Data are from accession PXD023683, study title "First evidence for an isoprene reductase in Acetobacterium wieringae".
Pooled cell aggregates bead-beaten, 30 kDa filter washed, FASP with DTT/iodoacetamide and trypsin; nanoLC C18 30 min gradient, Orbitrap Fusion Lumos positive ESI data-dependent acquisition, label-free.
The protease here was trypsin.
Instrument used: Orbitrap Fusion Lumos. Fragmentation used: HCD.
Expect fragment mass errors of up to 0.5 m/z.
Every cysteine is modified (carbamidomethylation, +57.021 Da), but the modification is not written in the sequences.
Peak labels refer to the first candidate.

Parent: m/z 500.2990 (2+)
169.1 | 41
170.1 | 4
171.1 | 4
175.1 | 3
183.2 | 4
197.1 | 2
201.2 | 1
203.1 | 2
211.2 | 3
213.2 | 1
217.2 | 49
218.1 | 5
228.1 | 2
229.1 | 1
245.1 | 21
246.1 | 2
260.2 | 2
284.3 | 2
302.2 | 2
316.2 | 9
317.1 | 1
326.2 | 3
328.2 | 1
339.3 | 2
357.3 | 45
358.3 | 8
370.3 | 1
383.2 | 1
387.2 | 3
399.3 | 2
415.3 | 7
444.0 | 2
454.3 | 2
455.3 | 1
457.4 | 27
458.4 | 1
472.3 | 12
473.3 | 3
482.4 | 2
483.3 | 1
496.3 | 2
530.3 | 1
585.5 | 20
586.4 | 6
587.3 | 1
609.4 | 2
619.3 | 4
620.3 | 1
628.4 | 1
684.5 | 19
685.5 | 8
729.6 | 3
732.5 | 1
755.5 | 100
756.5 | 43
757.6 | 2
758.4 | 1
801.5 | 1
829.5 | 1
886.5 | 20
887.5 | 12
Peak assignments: 260.2 is y2 +LK, 357.3 is y3 +P, 472.3 is y4 +D, 585.5 is y5 +I, 684.5 is y6 +V, 755.5 is y7 +A, 886.5 is y8 +M, 245.1 is b2 +LM, 316.2 is b3 +A, 415.3 is b4 +V, 217.2 is a2, 387.2 is a4, 358.3 is y3 M+1, 473.3 is y4 M+1, 586.4 is y5 M+1, 685.5 is y6 M+1, 756.5 is y7 M+1, 887.5 is y8 M+1
Interpretation: LMAVIDPLK (99%)
Modified residues: none
Theoretical neutral mass: 998.5834 Da
Precursor mass error: +0.0 ppm
Bond coverage: 7 of 8
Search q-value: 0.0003
Order not fixed by the main ion series: L8-K9